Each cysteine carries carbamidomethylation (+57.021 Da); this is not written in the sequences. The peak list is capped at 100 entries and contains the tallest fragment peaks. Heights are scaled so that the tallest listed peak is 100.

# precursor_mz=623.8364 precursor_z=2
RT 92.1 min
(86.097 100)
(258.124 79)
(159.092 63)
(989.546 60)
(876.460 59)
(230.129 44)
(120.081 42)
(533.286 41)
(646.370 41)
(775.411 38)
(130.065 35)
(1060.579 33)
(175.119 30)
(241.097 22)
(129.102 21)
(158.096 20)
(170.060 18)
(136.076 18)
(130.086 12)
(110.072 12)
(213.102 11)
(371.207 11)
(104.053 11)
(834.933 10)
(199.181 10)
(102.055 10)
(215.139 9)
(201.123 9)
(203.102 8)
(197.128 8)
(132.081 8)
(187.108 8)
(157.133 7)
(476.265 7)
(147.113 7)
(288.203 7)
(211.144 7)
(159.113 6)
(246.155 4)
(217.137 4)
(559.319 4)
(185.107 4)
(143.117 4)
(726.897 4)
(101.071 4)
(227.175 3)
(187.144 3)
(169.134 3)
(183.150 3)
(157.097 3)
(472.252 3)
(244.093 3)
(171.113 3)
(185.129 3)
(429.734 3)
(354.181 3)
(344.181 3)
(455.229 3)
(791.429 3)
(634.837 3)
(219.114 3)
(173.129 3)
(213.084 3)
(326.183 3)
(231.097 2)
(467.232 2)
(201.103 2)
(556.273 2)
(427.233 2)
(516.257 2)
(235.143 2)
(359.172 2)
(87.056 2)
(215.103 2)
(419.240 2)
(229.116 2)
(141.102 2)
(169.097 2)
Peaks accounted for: y1 at 175.12, y2 at 288.20, y3 at 419.24, y4 at 476.27, y5 at 533.29, y6 at 646.37, y7 at 775.41, y8 at 876.46, y9 at 989.55, y10 at 1060.58, b2 at 258.12, b3 at 371.21, b4 at 472.25, y5-NH3 at 516.26, a2 at 230.13, int. LG-CO at 143.12, int. AL-CO at 157.13, int. LG at 171.11, int. AL at 185.13, int. LT-CO at 187.14, int. LT-H2O at 197.13, int. TE-CO at 203.10, int. LT at 215.14, int. TE at 231.10, int. LTE at 344.18, int. LGGM at 359.17, imm(L/I) at 86.10, imm(E) at 102.06, imm(M) at 104.05, imm(W) at 159.09
Shortlist:
1. WALTELGGMLR (near certain)
Modifications: none | Formula: C56H91N15O15S | Theoretical neutral mass: 1245.6540 Da | Error: +3.4 ppm | Intensity explained: 66% | Source protein: O-methyltransferase (MXAN_3569, Q1D6G4) | Residues: 66-76 | Stretches of unproven order: none

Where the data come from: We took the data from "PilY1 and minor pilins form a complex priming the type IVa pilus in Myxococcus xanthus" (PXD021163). The origin of the sample is Myxococcus xanthus DK 1622. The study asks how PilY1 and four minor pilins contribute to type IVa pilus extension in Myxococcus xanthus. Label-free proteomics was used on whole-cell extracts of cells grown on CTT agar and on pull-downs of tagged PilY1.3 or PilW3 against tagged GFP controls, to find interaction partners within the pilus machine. Sample conditions: strain: DK1622 derivative. Digestion: trypsin. The instrument was Q Exactive.